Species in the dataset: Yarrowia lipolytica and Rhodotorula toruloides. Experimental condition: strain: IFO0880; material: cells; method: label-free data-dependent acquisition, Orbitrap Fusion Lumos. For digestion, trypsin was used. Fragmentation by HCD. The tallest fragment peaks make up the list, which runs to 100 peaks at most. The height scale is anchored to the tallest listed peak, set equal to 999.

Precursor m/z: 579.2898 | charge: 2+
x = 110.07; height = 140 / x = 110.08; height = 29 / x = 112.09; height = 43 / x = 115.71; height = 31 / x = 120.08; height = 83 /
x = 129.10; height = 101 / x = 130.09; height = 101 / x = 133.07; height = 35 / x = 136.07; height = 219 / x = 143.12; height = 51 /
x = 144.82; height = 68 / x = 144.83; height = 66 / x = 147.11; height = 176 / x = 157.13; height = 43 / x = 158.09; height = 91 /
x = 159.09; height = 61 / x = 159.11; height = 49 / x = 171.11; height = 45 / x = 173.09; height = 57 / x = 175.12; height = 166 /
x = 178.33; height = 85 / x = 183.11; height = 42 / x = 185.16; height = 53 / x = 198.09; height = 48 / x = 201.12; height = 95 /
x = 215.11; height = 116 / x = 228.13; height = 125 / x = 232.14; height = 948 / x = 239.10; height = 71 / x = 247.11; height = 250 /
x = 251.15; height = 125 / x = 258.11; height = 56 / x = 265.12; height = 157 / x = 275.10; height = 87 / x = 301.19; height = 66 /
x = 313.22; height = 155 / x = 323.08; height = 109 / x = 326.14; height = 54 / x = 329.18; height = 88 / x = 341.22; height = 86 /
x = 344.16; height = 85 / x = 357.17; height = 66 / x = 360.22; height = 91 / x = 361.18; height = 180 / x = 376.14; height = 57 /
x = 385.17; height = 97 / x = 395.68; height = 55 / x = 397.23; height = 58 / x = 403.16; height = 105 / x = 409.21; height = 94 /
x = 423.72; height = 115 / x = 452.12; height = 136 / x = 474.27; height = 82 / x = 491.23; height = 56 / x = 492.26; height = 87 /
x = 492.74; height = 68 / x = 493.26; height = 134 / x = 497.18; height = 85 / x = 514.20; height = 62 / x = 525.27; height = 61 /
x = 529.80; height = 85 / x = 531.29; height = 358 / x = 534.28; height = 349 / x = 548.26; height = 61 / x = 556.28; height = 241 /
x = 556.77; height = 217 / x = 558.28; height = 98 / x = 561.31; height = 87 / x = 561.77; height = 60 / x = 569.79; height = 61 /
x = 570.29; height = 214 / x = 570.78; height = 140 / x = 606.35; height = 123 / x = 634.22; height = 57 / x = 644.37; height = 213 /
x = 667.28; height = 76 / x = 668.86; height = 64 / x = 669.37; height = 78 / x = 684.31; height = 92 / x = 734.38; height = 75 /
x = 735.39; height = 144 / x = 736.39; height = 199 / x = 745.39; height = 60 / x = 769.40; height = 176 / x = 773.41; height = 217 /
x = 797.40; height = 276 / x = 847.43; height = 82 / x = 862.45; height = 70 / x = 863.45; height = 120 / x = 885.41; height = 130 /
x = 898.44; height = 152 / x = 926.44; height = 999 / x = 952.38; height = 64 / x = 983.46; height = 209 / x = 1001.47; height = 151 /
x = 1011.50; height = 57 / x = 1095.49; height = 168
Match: C(nem)RELGIEGR
Chance of being right: 0.99
Formula: C47H80N16O16S
Mass error: -0.7 ppm
Explained intensity: 42%
Bond coverage: 7 of 8
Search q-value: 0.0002
Measured neutral mass: 1156.565 Da
Peaks accounted for:
| m/z | ion |
|---|---|
| 175.12 | y_1 |
| 232.14 | y_2 |
| 361.18 | y_3 |
| 474.27 | y_4 |
| 531.29 | y_5 |
| 644.37 | y_6 |
| 773.41 | y_7 |
| 385.17 | b_2 |
| 514.20 | b_3 |
| 684.31 | b_5 |
| 797.40 | b_6 |
| 926.44 | b_7 |
| 983.46 | b_8 |
| 158.09 | y_1-NH3 |
| 215.11 | y_2-NH3 |
| 344.16 | y_3-NH3 |
| 497.18 | b_3-NH3 |
| 667.28 | b_5-NH3 |
| 357.17 | a_2 |
| 769.40 | a_6 |
| 898.44 | a_7 |
| 570.29 | precursor-H2O(2+) |
| 570.78 | precursor-NH3(2+) |
| 112.09 | Imm-R-NH3 |